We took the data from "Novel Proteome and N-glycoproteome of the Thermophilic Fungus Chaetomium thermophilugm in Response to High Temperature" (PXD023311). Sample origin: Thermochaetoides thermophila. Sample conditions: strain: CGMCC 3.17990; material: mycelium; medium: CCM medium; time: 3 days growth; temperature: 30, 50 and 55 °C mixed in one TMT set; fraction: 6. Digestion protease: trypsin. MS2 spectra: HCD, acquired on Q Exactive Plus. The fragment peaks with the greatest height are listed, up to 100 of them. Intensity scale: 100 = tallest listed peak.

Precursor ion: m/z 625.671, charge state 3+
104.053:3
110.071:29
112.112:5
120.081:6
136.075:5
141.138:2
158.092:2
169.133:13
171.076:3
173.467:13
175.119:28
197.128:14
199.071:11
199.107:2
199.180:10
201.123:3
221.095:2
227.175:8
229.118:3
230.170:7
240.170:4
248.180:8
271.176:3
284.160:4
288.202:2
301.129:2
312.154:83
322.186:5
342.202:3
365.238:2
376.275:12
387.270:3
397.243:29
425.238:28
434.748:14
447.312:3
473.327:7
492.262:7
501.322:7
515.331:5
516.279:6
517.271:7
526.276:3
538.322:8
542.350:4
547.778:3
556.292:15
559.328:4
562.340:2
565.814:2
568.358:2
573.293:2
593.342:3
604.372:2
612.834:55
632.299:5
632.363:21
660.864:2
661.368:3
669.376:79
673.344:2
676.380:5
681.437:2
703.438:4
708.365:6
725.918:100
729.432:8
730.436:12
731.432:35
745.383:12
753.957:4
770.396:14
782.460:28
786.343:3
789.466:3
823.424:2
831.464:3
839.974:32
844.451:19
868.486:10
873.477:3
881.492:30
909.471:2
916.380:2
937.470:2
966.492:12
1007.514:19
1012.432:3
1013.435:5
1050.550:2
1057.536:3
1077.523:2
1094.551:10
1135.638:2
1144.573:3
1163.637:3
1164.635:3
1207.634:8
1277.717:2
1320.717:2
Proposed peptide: [TMT6plex]-TGIMVHYVIDQVDR - 0.99
Elemental formula: C80[13C]4H136N21[15N]O24S | Calculated mass: 1873.9923 Da | Intensity explained: 23% | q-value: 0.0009 | Protein: Phosphoribosylglycinamide formyltransferase (CTHT_0069060, G0SH82) | Position in protein: 243-256 | Taxon: Chaetomium thermophilum
Peak identities: 104.053 [immonium M]; 110.071 [immonium H]; 136.075 [immonium Y]; 158.092 [y1-17]; 175.119 [y1]; 230.170 [cleaved tag]; 434.748 [b6(2+)]; 473.327 [a3]; 501.322 [b3]; 516.279 [b7(2+)]; 517.271 [y4]; 565.814 [b8(2+)]; 604.372 [a4]; 632.299 [y5]; 632.363 [b4]; 703.438 [a5]; 731.432 [b5]; 745.383 [y6]; 844.451 [y7]; 868.486 [b6]; 1007.514 [y8]; 1144.573 [y9]